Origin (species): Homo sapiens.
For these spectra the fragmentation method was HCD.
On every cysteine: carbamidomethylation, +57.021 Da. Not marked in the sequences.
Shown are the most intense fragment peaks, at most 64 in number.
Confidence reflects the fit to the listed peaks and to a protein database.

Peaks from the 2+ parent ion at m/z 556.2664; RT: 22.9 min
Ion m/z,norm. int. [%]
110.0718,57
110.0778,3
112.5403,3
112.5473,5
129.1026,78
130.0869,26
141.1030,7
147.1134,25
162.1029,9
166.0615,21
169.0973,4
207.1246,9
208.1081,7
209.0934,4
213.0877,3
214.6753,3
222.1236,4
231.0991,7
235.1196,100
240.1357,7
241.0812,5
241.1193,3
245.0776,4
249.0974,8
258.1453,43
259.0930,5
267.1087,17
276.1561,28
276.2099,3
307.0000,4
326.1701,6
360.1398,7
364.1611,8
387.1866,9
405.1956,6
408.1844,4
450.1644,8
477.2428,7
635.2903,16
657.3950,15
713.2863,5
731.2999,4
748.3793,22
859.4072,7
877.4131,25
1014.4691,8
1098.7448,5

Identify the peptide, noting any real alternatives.
PHELTEEEK - 99%

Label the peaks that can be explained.
147.1134 = y1, 276.1561 = y2, 405.1956 = y3, 635.2903 = y5, 748.3793 = y6, 877.4131 = y7, 1014.4691 = y8, 235.1196 = b2, 364.1611 = b3, 477.2428 = b4, 129.1026 = y1-H2O, 130.0869 = y1-NH3, 258.1453 = y2-H2O, 387.1866 = y3-H2O, 859.4072 = y7-H2O, 207.1246 = a2, 213.0877 = int. TE-H2O, 231.0991 = int. TE, 241.0812 = int. EE-H2O, 249.0974 = int. HE-H2O, 259.0930 = int. EE, 267.1087 = int. HE, 360.1398 = int. TEE, 110.0718 = imm H

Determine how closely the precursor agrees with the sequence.
The calculated value is m/z 556.2669, and the resulting error is -1.0 ppm.

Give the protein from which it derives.
Cytoplasmic dynein 1 intermediate chain 2 (DYNC1I2, Q13409), residues 205 to 213.

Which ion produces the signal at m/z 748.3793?
Peak m/z 748.3793 -> y6: the last 6 residues (LTEEEK), charge 1+.